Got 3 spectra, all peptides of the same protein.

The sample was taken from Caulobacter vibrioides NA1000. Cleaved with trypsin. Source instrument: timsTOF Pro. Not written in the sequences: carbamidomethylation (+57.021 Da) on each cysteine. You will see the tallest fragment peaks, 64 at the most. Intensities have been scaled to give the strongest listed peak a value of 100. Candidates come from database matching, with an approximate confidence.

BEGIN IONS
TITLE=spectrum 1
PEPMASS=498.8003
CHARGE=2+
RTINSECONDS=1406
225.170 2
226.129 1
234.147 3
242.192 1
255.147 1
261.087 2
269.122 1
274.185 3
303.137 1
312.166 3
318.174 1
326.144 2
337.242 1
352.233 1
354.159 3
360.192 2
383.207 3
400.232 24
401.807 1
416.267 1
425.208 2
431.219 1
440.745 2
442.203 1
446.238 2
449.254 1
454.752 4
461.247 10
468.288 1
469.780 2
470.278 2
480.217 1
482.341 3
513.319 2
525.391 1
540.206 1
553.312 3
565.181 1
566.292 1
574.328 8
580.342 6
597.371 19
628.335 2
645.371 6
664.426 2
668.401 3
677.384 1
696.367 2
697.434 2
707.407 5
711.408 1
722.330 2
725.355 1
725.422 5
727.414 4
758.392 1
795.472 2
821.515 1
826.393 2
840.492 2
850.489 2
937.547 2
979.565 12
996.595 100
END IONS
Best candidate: RLVIDAGPR
Match probability: 99%
Annotated peaks:
- y2-17, 255.147
- y3-17, 312.166
- b3-17, 352.233
- y4-17, 383.207
- y4, 400.232
- b4, 482.341
- b5-17, 580.342
- b5, 597.371
- y6, 628.335
- b6, 668.401
- a7, 697.434
- b7-18, 707.407
- b7, 725.422
- y7, 727.414
- y8, 840.492
- parent, 996.595

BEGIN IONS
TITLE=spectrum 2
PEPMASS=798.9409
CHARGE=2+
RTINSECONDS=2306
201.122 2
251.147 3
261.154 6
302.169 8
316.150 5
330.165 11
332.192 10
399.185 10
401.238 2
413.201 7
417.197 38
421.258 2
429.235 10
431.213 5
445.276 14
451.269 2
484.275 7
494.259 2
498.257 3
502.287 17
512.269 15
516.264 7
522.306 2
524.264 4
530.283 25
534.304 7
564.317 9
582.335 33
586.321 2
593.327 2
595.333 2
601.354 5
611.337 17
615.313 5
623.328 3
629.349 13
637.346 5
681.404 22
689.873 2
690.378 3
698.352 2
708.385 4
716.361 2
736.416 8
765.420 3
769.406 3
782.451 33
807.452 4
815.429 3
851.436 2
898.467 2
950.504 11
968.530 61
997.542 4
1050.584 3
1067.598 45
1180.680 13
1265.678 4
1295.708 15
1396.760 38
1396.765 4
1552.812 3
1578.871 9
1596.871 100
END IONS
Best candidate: TVTDIVWTVHLANK
Match probability: 99%
Annotated peaks:
- b2, 201.122
- y2, 261.154
- b3, 302.169
- int. VTD, 316.150
- int. TDI, 330.165
- y3, 332.192
- b4-18, 399.185
- b4, 417.197
- int. VHLA, 421.258
- int. VTDI, 429.235
- y4, 445.276
- a5, 502.287
- b5-18, 512.269
- int. WTVH, 524.264
- b5, 530.283
- y9^2+, 534.304
- y5, 582.335
- a6, 601.354
- b6-18, 611.337
- b6, 629.349
- y6, 681.404
- y12-18^2+, 689.873
- y12-18^2+ isotope, 690.378
- y7-17, 765.420
- y7, 782.451
- b7, 815.429
- b8-18, 898.467
- y8, 968.530
- b9-18, 997.542
- y9, 1067.598
- y10, 1180.680
- b11, 1265.678
- y11, 1295.708
- y12, 1396.760
- parent, 1596.871

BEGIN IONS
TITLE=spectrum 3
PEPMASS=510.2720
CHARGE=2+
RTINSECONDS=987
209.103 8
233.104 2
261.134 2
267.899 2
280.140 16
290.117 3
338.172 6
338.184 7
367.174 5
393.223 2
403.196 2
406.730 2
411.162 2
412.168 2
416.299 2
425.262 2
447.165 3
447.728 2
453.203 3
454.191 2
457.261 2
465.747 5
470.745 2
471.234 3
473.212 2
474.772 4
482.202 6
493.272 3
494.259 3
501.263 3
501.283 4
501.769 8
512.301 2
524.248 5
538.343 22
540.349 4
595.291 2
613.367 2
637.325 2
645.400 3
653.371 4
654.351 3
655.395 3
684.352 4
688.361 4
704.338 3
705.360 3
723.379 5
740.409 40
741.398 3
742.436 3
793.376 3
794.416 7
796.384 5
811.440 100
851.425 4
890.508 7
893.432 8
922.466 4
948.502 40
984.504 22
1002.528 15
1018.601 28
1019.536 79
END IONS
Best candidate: AHASDLHLR
Match probability: 99%
Annotated peaks:
- b2, 209.103
- b3, 280.140
- b4, 367.174
- int. HASD, 411.162
- y3, 425.262
- y8-18^2+, 465.747
- b5, 482.202
- parent-18^2+, 501.263
- y4, 538.343
- b6, 595.291
- y5, 653.371
- y6-17, 723.379
- y6, 740.409
- y7-17, 794.416
- y7, 811.440
- y8, 948.502
- parent, 1019.536

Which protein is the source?
L-lysine 6-oxidase (CCNA_00591, A0A0H3C436).

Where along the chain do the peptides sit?
TVTDIVWTVHLANK (113-126), AHASDLHLR (145-153), RLVIDAGPR (169-177).

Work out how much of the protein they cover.
The peptides cover 32 of the 687 residues, i.e. 5%.